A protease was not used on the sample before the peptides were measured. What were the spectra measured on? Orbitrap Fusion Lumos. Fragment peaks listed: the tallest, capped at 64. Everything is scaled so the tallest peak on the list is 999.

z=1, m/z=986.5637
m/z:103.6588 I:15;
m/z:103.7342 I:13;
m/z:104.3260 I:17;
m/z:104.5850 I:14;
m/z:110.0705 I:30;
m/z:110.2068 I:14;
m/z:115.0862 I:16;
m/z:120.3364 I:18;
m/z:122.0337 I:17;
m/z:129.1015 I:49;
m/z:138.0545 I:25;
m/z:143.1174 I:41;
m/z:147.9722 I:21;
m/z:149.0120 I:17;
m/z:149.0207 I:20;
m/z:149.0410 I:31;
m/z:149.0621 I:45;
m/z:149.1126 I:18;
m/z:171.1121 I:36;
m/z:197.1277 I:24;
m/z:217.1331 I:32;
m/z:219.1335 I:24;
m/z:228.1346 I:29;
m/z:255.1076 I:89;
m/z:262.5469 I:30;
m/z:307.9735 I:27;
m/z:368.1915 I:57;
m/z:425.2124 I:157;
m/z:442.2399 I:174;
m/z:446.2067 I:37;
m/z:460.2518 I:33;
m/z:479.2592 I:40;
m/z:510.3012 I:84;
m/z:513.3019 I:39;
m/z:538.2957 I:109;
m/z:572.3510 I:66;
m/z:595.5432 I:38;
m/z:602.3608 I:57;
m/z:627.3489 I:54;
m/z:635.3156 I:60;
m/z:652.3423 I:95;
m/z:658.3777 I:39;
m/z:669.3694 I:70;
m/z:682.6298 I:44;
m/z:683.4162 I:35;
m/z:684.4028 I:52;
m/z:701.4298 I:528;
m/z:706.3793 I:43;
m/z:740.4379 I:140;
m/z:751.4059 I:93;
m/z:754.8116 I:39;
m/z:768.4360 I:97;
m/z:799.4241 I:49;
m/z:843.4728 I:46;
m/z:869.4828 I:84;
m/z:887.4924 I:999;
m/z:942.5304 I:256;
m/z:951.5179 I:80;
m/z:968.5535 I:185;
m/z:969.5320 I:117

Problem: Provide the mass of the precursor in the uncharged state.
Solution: Using (m/z − 1.00728) × 1, the mass is 985.556 Da.

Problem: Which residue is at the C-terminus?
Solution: Residue: valine (V).

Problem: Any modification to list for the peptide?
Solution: Nope.

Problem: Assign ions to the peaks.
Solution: 219.1335 (y2 +TV); 701.4298 (y6); 171.1121 (b2 +GL); 442.2399 (b4 +DR); 669.3694 (b6 +LN); 768.4360 (b7 +V); 869.4828 (b8 +T); 683.4162 (y6-H2O); 684.4028 (y6-NH3); 799.4241 (y7-NH3); 425.2124 (b4-NH3); 538.2957 (b5-NH3); 652.3423 (b6-NH3); 751.4059 (b7-NH3); 143.1174 (a2); 740.4379 (a7); 968.5535 (prec-H2O); 969.5320 (prec-NH3); 228.1346 (internal LN)

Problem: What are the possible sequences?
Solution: GLDRLNVTV [confident]

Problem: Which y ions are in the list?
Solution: y2 and y6.

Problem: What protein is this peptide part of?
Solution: Hexokinase-1 (HK1, P19367, Homo sapiens), residues 850 to 858.

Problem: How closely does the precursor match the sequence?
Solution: Referenced to the computed m/z of 986.5629, the error is +0.8 ppm.